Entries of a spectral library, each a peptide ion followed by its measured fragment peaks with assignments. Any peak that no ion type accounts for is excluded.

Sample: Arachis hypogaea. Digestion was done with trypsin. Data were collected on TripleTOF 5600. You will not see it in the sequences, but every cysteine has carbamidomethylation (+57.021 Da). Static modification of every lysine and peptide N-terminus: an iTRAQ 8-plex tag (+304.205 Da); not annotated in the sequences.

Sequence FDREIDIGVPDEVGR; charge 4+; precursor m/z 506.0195
158.091	10	y(1)-17
175.120	23	y(1)
185.090	17	int(PD-28)
213.086	24	int(PD)
215.113	13	y(2)-17
217.082	7	int(DE-28)
232.141	12	y(2)
245.075	12	int(DE)
305.211	7	cleaved tag
314.182	8	y(3)-17
331.212	28	y(3)
336.669	25	y(6)^2+
342.128	20	int(PDE)
426.730	10	b(4)^2+
442.243	8	y(4)-18
452.276	7	b(1)
460.250	58	y(4)
540.783	100	b(6)^2+
558.259	6	y(5)-17
567.315	12	b(2)
575.278	75	y(5)
597.326	7	b(7)^2+
625.832	65	b(8)^2+
672.329	87	y(6)
706.378	5	b(3)-17
1063.533	9	b(6)-17
1080.550	13	b(6)
1250.666	9	b(8)
Reliability: confident, 99%

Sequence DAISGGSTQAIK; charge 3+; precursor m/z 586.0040
145.061	9	int(SG)
184.072	7	int(SGG-18)
202.083	6	int(SGG)
212.104	7	int(TQ-18)
230.112	12	int(TQ)
305.209	12	cleaved tag
420.236	71	b(1)
451.314	99	y(1)
463.275	12	a(2)
491.273	100	b(2)
564.400	52	y(2)
576.360	14	a(3)
604.362	66	b(3)
635.437	36	y(3)
673.373	12	b(4)-18
691.393	24	b(4)
730.397	12	b(5)-18
746.473	9	y(4)-17
748.423	10	b(5)
805.429	40	b(6)
874.451	10	b(7)-18
892.454	7	b(7)
975.516	9	b(8)-18
993.519	8	b(8)
1192.619	6	b(10)
Reliability: confident, 99%

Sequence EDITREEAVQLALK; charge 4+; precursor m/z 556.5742
171.113	6	int(AV)
434.256	23	b(1)
451.317	100	y(1)
524.778	5	b(6)^2+
549.282	42	b(2)
564.400	52	y(2)
635.443	19	y(3)
662.368	6	b(3)
674.358	41	b(9)^2+
748.528	7	y(4)
794.914	6	b(11)^2+
1177.601	63	b(7)
1248.641	7	b(8)
1447.771	13	a(10)
1475.762	71	b(10)
1588.870	7	b(11)
Reliability: confident, 99%